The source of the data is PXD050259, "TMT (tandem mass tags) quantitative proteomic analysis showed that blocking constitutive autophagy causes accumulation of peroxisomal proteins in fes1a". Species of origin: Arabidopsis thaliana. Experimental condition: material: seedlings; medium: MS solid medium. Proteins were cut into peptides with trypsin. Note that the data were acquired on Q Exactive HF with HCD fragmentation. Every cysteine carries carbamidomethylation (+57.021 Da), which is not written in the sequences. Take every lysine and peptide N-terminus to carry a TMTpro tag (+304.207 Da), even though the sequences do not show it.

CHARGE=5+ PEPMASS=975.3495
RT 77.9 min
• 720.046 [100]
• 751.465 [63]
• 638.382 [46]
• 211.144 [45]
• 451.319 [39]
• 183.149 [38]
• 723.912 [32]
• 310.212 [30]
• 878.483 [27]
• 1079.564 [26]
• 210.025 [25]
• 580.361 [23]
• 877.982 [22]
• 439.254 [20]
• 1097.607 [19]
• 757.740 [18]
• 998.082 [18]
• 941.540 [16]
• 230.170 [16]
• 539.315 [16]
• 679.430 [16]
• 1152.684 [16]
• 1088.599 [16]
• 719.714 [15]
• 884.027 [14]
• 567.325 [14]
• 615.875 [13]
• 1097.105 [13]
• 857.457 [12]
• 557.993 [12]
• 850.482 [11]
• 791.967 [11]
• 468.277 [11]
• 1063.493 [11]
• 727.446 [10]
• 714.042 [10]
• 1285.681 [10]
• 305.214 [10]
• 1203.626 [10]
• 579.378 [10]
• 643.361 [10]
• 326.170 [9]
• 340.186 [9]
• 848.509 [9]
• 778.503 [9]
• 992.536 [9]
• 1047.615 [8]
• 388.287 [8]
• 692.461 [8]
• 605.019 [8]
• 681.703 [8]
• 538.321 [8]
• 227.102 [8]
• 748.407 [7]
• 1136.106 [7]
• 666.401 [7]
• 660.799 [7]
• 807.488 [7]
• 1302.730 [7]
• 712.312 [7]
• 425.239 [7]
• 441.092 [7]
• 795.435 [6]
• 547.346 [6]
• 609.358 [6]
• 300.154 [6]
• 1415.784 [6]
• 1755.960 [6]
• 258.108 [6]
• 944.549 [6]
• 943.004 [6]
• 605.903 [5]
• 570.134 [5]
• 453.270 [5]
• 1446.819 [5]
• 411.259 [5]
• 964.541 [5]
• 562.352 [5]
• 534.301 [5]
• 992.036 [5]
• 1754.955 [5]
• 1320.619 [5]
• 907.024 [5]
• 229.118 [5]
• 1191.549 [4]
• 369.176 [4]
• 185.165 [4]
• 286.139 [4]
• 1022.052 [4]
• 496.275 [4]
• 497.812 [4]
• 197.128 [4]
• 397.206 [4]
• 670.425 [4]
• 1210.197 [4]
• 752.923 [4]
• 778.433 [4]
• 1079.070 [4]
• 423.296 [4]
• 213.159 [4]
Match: KQEVHTNGPVLDDDILADPLVIDAIENEKVVEK, low, 50%; KQEVHTNGPVLDDDIIADPLVIDAIENEKVVEK, low, 50%
The I/L forms fit the peaks equally well.
Ion assignments (first sequence): 300.154 internal LAD, 305.214 intact tag, 310.212 internal PVL, 326.170 internal DPL, 397.206 internal LADP, 423.296 internal PLVI, 425.239 internal PVLD, 451.319 y1, 497.812 b3(2+), 538.321 internal PLVID, 547.346 b4(2+), 562.352 y2-H2O, 580.361 y2, 605.903 y5(2+), 609.358 internal PLVIDA, 615.875 b5(2+), 666.401 b6(2+), 670.425 y6(2+), 679.430 y3, 719.714 b14(3+), 727.446 y7(2+), 778.503 y4, 791.967 y8(2+), 848.509 y9(2+), 884.027 y10(2+), 941.540 y11(2+), 944.549 y20(3+), 998.082 y12(2+), 1047.615 y13(2+), 1079.070 b14(2+), 1097.607 b25(3+), 1152.684 y15(2+), 1210.197 y16(2+)